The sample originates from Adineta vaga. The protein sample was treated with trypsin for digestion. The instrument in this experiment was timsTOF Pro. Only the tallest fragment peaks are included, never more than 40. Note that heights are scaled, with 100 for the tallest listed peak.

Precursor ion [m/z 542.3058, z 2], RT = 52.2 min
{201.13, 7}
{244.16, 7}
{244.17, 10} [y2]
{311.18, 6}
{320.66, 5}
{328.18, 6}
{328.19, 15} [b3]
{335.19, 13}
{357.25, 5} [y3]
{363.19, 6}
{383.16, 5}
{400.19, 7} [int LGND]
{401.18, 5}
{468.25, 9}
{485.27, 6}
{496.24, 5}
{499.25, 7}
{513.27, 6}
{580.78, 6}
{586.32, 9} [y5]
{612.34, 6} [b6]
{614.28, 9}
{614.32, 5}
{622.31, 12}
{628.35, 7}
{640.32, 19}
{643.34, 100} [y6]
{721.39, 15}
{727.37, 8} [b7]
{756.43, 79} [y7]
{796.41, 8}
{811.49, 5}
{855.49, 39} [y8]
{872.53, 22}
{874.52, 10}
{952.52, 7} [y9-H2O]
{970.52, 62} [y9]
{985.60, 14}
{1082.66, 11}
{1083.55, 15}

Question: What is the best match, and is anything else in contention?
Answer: IDVLGNDLPK, 0.99

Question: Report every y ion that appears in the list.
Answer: y2, y3, y5, y6, y7, y8 and y9.

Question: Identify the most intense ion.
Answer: m/z: 643.34 | Ion: y6 | Description: the last 6 residues (GNDLPK), charge 1+

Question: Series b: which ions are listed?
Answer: b3, b6 and b7.